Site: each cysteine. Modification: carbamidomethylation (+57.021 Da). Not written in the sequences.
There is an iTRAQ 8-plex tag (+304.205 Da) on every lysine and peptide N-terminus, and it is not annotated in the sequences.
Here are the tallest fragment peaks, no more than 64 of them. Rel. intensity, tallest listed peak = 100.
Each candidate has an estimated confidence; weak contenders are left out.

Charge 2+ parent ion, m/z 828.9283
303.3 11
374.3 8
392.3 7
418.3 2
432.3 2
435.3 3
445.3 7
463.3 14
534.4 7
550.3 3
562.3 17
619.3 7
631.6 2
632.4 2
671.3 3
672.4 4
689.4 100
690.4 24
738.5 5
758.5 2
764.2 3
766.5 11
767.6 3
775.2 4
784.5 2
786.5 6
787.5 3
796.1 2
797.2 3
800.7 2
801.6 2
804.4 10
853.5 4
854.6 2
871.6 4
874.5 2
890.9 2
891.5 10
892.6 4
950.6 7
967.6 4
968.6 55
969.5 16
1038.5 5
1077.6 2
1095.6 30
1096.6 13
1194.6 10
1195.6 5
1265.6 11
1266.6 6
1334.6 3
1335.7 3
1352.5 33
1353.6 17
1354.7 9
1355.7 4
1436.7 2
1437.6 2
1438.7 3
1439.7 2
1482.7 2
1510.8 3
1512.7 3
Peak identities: {"303.3": "y2", "392.3": "b1", "432.3": "y3", "435.3": "a2", "445.3": "b2-H2O", "463.3": "b2", "534.4": "a3", "562.3": "b3", "619.3": "b4", "671.3": "y6-H2O", "672.4": "y6-NH3", "689.4": "y6", "690.4": "y6+i", "738.5": "a5", "766.5": "b5", "767.6": "b5+i", "786.5": "y7-H2O", "787.5": "y7-H2O+i", "804.4": "y7", "853.5": "b6", "854.6": "b6+i", "874.5": "y8-NH3", "891.5": "y8", "892.6": "y8+i", "950.6": "b7-H2O", "968.6": "b7", "969.5": "b7+i", "1038.5": "y9", "1077.6": "y10-H2O", "1095.6": "y10", "1096.6": "y10+i", "1194.6": "y11", "1195.6": "y11+i", "1265.6": "y12", "1266.6": "y12+i"}
Proposed sequence: SAVGFSN[+0.9840]GSLEQR
Confidence in the match: 99%
Other possibilities: none found
Modifications: deamidation on N7
Chemical formula: C63[13C]7H113N20[15N]O25
Explained intensity: 76%
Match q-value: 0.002
Neutral mass: 1655.842 Da
Order taken from the database: G8-L10, Q12-R13

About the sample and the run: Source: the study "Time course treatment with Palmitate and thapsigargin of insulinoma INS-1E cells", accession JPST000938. The analysed material came from Rattus rattus. Conditions of this sample: material: INS-1E insulinoma cells; strain: INS-1E. The peptides result from digestion with trypsin. Fragmentation: CID; instrument: LTQ Orbitrap Velos. MS2 resolution: low (0.5 m/z tolerance).